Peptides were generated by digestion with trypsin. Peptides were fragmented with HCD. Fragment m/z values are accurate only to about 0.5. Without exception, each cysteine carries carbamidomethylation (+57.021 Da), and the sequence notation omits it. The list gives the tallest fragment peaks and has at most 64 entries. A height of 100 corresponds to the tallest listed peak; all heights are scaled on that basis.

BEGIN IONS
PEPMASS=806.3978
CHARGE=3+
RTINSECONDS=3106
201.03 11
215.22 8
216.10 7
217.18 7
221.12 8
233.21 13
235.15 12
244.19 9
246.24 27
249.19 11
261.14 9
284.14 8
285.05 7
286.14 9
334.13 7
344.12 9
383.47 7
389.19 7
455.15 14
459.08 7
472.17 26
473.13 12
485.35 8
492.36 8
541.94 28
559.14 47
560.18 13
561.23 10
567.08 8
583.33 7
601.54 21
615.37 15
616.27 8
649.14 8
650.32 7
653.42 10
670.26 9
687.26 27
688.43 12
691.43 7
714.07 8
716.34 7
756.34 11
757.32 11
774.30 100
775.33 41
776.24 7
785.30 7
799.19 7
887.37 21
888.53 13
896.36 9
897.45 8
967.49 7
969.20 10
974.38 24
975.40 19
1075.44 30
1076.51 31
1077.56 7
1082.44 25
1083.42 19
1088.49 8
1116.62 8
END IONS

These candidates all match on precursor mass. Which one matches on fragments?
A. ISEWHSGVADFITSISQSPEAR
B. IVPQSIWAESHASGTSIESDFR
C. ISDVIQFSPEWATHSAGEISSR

A fits best. Count the b and y ions that match: 16 for A, 2 for B and 3 for C.

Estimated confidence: very strong, 99%
Assigned peaks: 201.03 -> b2, 344.12 -> y6^2, 455.15 -> y4-NH3, 472.17 -> y4, 541.94 -> b10^2, 559.14 -> y5, 560.18 -> y5+i, 615.37 -> b11^2, 670.26 -> y6-NH3, 687.26 -> y6, 688.43 -> y6+i, 774.30 -> y7, 775.33 -> y7+i, 887.37 -> y8, 888.53 -> y8+i, 896.36 -> b8, 967.49 -> b9, 974.38 -> y9, 1075.44 -> y10, 1082.44 -> b10, 1083.42 -> b10+i